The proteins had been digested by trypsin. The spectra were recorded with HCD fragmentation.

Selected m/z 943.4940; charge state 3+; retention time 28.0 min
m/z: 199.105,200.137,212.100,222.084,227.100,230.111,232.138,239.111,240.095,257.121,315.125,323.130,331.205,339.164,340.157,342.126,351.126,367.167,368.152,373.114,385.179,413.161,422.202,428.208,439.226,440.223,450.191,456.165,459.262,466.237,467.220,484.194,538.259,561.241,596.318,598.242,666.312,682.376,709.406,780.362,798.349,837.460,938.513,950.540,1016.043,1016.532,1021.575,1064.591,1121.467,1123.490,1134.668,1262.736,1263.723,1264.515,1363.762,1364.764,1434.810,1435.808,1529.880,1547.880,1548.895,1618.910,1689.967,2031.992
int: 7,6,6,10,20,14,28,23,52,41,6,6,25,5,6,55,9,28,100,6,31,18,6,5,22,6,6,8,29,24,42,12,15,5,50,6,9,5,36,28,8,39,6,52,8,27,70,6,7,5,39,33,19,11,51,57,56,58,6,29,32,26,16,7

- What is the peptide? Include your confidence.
  QQQVAENPEDAALATQLALQLHQVGR (almost certain, 99%)

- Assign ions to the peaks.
  y2 = 232.138, y3 = 331.205, y4 = 459.262, y5 = 596.318, y6 = 709.406, y7 = 837.460, y8 = 950.540, y9 = 1021.575, y10 = 1134.668, y11 = 1262.736, y12 = 1363.762, y12²⁺ = 682.376, y13 = 1434.810, y14 = 1547.880, y15 = 1618.910, y16 = 1689.967, y19²⁺ = 1016.043, b2 = 257.121, b3 = 385.179, y14-H2O = 1529.880, b2-H2O = 239.111, b2-NH3 = 240.095, b3-H2O = 367.167, b3-NH3 = 368.152, b4-H2O = 466.237, b4-NH3 = 467.220, b5-NH3 = 538.259, b6-H2O = 666.312, b7-H2O = 780.362, b10-H2O = 1121.467, b12-NH3 = 1264.515, internal PE-CO = 199.105, internal NP = 212.100, internal PE = 227.100, internal TQ = 230.111, internal AEN = 315.125, internal PED = 342.126, internal PEDA = 413.161, internal QVAE = 428.208, internal NPED = 456.165, y12 isotope = 1364.764, y13 isotope = 1435.808, y14 isotope = 1548.895

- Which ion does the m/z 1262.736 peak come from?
  Assignment for m/z 1262.736: y11, i.e. the last 11 residues (QLALQLHQVGR), charge 1+.

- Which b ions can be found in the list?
  b2 and b3.

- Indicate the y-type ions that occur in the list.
  y2, y3, y4, y5, y6, y7, y8, y9, y10, y11, y12, y13, y14, y15, y16 and y19.